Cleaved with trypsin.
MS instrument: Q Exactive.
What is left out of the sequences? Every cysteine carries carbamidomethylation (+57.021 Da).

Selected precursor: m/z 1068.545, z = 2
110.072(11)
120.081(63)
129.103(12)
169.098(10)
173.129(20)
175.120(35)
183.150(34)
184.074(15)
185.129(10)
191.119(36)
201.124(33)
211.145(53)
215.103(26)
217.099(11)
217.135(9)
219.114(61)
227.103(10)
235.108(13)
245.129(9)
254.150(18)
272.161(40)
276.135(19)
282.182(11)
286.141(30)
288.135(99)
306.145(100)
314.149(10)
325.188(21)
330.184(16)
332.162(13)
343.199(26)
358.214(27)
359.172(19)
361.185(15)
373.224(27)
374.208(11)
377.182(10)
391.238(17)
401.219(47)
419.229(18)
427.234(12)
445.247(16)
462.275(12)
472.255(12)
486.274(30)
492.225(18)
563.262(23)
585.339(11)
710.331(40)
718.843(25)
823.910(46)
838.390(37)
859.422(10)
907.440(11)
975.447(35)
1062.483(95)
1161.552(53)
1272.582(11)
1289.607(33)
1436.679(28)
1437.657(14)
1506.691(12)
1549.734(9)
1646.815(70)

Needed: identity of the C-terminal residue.
Arginine [R].

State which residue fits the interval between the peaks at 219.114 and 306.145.
Spacing 87.031 -> serine (S), residue mass 87.032.

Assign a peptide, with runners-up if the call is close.
AFSLAPLFQVSHQFAMGER (90%)

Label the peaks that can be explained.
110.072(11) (imm(H))
120.081(63) (imm(F))
129.103(12) (?)
169.098(10) (internal-AP)
173.129(20) (internal-SL-CO)
175.120(35) (y1)
183.150(34) (internal-PL-CO)
184.074(15) (?)
185.129(10) (internal-LA)
191.119(36) (a2)
201.124(33) (internal-SL)
211.145(53) (internal-PL)
215.103(26) (?)
217.099(11) (internal-FS-H2O)
217.135(9) (?)
219.114(61) (b2)
227.103(10) (?)
235.108(13) (internal-FS)
245.129(9) (?)
254.150(18) (internal-SLA-H2O)
272.161(40) (internal-SLA)
276.135(19) (internal-FQ)
282.182(11) (internal-LAP)
286.141(30) (?)
288.135(99) (b3-H2O)
306.145(100) (b3)
314.149(10) (?)
325.188(21) (?)
330.184(16) (?)
332.162(13) (?)
343.199(26) (?)
358.214(27) (internal-PLF)
359.172(19) (?)
361.185(15) (y3)
373.224(27) (?)
374.208(11) (?)
377.182(10) (?)
391.238(17) (a4)
401.219(47) (b4-H2O)
419.229(18) (b4)
427.234(12) (?)
445.247(16) (?)
462.275(12) (?)
472.255(12) (b5-H2O)
486.274(30) (internal-PLFQ)
492.225(18) (y4)
563.262(23) (y5)
585.339(11) (internal-PLFQV)
710.331(40) (y6)
718.843(25) (y12^2)
823.910(46) (y14^2)
838.390(37) (y7)
859.422(10) (y15^2)
907.440(11) (?)
975.447(35) (y8)
1062.483(95) (y9)
1161.552(53) (y10)
1272.582(11) (y11-NH3)
1289.607(33) (y11)
1436.679(28) (y12)
1437.657(14) (?)
1506.691(12) (?)
1549.734(9) (?)
1646.815(70) (y14)

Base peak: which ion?
m/z 306.145: b3, the first 3 residues (AFS), charge 1+.

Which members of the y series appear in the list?
y1, y3, y4, y5, y6, y7, y8, y9, y10, y11, y12, y14 and y15.

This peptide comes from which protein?
Mitochondrial import receptor subunit tom40 (tom40, P24391), residues 72 to 90.

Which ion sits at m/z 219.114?
The peak at m/z 219.114 comes from b2, that is, the first 2 residues (AF), charge 1+.